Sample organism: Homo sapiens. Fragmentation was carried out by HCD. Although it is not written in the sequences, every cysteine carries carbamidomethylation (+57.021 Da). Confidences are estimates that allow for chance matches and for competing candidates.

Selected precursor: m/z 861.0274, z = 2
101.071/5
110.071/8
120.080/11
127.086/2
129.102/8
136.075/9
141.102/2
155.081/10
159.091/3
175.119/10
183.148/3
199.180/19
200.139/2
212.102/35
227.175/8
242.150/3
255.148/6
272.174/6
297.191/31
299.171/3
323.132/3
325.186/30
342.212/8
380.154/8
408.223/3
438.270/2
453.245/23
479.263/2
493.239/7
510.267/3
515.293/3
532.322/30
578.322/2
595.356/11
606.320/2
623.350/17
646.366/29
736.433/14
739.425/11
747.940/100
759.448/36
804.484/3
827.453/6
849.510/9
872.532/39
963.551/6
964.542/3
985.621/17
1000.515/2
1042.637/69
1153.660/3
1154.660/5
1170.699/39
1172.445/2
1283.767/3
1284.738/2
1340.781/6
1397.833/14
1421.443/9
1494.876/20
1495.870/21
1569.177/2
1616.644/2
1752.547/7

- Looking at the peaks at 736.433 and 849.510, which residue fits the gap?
  Gap: 113.077 | Match: leucine or isoleucine (L/I) | Residue mass: 113.084

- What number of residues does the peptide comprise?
  Number of residues: 16.

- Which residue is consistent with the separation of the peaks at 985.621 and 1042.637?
  They sit 57.016 apart, and that matches glycine (G) (residue mass 57.021).

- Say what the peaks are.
  m/z 747.94: y14++
m/z 1042.64: y9
m/z 1170.70: y10
m/z 872.53: y7
m/z 759.45: y6
m/z 212.10: int(NP)
m/z 325.19: int(LNP)
m/z 532.32: y4
m/z 646.37: y5
m/z 453.25: int(PGGLQ)
m/z 1495.87: y14 isotope
m/z 1494.88: y14
m/z 199.18: a2
m/z 985.62: y8
m/z 736.43: b8
m/z 1397.83: y13
m/z 739.43: y14-NH3++
m/z 120.08: imm F
m/z 175.12: y1
m/z 155.08: int(PG)
m/z 849.51: b9
m/z 227.18: b2
m/z 101.07: imm Q
m/z 242.15: int(LQ)
m/z 299.17: int(GLQ)
m/z 510.27: int(PGGLQG)
m/z 1283.77: y11
m/z 804.48: y15++
m/z 1153.66: y10-NH3
m/z 515.29: y4-NH3
m/z 127.09: int(PG-CO)
m/z 438.27: b5

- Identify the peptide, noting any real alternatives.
  LLPGGLQGLILNPIFR
Confidence: 99%

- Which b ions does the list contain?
  b2, b5, b8 and b9.